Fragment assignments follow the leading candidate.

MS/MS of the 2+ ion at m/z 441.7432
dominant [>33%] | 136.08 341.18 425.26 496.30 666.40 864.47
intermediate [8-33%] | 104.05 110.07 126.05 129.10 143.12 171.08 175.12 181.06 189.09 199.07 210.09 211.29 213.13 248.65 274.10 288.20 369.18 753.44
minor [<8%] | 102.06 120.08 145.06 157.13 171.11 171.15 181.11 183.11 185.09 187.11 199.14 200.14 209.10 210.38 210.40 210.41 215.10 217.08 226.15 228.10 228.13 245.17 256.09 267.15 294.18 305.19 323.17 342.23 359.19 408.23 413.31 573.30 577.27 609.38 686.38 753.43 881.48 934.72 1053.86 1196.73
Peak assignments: 175.12 [y1 +R]; 288.20 [y2 +I]; 425.26 [y3 +H]; 496.30 [y4 +A]; 248.65 [y4(2+)]; 609.38 [y5 +I]; 305.19 [y5(2+)]; 666.40 [y6 +G]; 753.43 [y7 +S]; 217.08 [b2 +ES]; 274.10 [b3 +G]; 408.23 [y3-17]; 199.07 [b2-18]; 256.09 [b3-18]; 369.18 [b4-18]; 577.27 [b6-18]; 102.06 [a1]; 189.09 [a2]; 143.12 [GI-28 internal]; 145.06 [SG internal]; 171.11 [GI internal]; 181.11 [AH-28 internal]; 209.10 [AH internal]; 110.07 [H immonium]
Best candidate: ESGIAHIR
Match probability: 0.99
Mods: none | Formula: C37H63N13O12 | Monoisotopic mass: 881.4719 Da | Protein: Small ribosomal subunit protein uS11 (rpsK, P04969) | Location: 19-26 | Neutral mass: 881.472 Da | Termini: one end was not made by the enzyme

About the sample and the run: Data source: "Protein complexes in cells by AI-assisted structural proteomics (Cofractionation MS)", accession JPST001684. This sample is of Bacillus subtilis subsp. subtilis str. 168 origin. Digestion was done with trypsin. MS/MS acquired on Q Exactive.